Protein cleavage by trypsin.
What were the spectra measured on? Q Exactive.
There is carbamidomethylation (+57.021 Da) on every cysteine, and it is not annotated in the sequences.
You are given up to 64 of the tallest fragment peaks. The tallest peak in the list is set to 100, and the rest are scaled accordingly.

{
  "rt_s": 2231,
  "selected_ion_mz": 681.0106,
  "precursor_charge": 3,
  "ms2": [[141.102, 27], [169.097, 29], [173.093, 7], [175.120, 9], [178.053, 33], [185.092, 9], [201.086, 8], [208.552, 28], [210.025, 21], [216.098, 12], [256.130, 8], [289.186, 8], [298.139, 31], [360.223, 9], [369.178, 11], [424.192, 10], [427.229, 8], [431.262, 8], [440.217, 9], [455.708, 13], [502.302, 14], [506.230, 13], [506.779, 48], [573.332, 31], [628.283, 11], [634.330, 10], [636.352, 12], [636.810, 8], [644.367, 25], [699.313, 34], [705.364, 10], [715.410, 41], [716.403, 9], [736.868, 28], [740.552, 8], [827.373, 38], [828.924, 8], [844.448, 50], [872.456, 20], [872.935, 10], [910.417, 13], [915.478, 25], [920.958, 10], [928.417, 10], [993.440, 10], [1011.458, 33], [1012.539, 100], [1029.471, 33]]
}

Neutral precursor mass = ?
2040.010 Da, from (m/z − 1.00728) × 3.

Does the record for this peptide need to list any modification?
No, none to report.

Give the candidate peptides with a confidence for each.
AGSAHGFAQTTPAEAAAAAAAAK - 99%

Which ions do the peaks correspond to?
mz,ion
289.186,y3 +AAK
360.223,y4 +A
431.262,y5 +A
502.302,y6 +A
573.332,y7 +A
644.367,y8 +A
715.410,y9 +A
844.448,y10 +E
915.478,y11 +A
1012.539,y12 +P
506.779,y12^2
216.098,b3 +AGS
424.192,b5 +AH
628.283,b7 +GF
699.313,b8 +A
827.373,b9 +Q
928.417,b10 +T
1029.471,b11 +T
910.417,b10-H2O
455.708,b10-H2O^2
1011.458,b11-H2O
506.230,b11-H2O^2
141.102,internal-PA-CO
169.097,internal-PA
173.093,internal-AE-CO
201.086,internal-AE
298.139,internal-PAE
369.178,internal-PAEA

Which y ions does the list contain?
y3, y4, y5, y6, y7, y8, y9, y10, y11 and y12.

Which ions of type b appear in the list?
b3, b5, b7, b8, b9, b10 and b11.

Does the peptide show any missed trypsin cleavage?
No missed cleavages.